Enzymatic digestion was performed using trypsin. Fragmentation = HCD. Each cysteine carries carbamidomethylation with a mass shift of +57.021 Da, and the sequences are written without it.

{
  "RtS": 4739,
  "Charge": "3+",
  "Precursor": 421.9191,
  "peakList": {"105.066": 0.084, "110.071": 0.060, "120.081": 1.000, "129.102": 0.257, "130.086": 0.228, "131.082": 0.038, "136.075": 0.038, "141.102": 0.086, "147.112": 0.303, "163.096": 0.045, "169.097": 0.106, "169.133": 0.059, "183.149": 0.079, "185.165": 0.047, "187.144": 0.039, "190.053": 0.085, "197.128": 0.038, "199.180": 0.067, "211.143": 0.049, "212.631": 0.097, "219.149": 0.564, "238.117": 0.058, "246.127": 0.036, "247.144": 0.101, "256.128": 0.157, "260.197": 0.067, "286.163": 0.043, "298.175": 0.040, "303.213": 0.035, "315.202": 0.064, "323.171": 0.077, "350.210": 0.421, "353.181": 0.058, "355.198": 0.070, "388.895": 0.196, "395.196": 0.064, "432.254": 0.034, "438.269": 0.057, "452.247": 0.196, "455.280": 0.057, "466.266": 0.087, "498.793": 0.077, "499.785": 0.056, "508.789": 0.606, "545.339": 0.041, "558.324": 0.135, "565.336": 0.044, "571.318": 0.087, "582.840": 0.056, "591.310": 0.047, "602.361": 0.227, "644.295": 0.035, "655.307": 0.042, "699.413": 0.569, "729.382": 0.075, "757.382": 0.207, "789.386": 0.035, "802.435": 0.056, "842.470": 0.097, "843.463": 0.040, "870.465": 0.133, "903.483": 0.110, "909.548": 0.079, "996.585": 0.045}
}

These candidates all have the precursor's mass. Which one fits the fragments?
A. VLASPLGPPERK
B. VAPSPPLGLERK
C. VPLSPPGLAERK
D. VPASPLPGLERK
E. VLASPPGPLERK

VPASPLPGLERK, labeled D. Matched b and y ions by option: 4 for A, 12 for B, 5 for C, 16 for D and 8 for E.

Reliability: high
What each peak is: 147.11: y1, 303.21: y2, 432.25: y3, 545.34: y4, 602.36: y5, 699.41: y6, 350.21: y6^2+, 909.55: y8, 455.28: y8^2+, 996.59: y9, 498.79: y9^2+, 582.84: y11^2+, 388.90: y11^3+, 197.13: b2, 355.20: b4, 452.25: b5, 565.34: b6, 129.10: y1-18, 130.09: y1-17, 169.13: a2, 238.12: internal PAS-18, 256.13: internal PAS, 298.18: internal SPL, 353.18: internal PASP, 466.27: internal PASPL